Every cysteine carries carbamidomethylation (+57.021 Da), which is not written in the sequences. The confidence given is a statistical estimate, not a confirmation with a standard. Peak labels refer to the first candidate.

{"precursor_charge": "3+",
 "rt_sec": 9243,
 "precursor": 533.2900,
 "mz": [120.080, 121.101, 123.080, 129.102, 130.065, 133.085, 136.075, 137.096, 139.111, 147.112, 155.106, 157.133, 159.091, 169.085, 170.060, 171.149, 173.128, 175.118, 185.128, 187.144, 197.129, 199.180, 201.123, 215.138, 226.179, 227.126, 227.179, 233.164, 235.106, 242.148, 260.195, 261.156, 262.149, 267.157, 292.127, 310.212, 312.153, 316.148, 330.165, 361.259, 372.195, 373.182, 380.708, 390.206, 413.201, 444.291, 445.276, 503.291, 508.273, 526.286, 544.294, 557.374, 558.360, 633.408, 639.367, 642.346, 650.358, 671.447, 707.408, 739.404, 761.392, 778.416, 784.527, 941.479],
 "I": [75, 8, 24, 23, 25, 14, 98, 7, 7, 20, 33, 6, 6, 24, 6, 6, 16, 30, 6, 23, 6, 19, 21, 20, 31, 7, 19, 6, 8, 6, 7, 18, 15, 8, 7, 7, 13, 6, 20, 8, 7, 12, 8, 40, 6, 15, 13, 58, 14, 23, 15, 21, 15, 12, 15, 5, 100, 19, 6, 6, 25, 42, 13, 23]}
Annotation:
- 175.118: y1 +R
- 262.149: y2 +S
- 390.206: y3 +Q
- 503.291: y4 +L
- 650.358: y5 +F
- 778.416: y6 +Q
- 941.479: y7 +Y
- 215.138: b2 +LT
- 544.294: b5 +LSE
- 372.195: y3-H2O
- 373.182: y3-NH3
- 761.392: y6-NH3
- 380.708: y6-H2O++
- 197.129: b2-H2O
- 310.212: b3-H2O
- 526.286: b5-H2O
- 639.367: b6-H2O
- 187.144: a2
- 173.128: internal LS-CO
- 201.123: internal LS
- 233.164: internal FL-CO
- 242.148: internal LQ
- 261.156: internal FL
- 292.127: internal YQ
- 312.153: internal LSE-H2O
- 330.165: internal LSE
- 120.080: Imm-F
- 136.075: Imm-Y
Rank 1: LTLSEIYQFLQSR, 99%
Molecular formula: C73H116N18O22 | Calculated mass: 1596.8512 Da | Mass error: -1.9 ppm | Explained intensity: 61% | Protein match: Forkhead box protein F1 (FOXF1, Q12946) | Residues: 69-81 | Organism: Homo sapiens | Precursor neutral mass: 1596.848 Da

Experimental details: Species of origin: Homo sapiens. Sample conditions: run type: fraction series; strain: HEK293; material: cells; dose: 1 mg peptide; fraction: 03. The peptides result from digestion with trypsin. Fragmentation technique: HCD.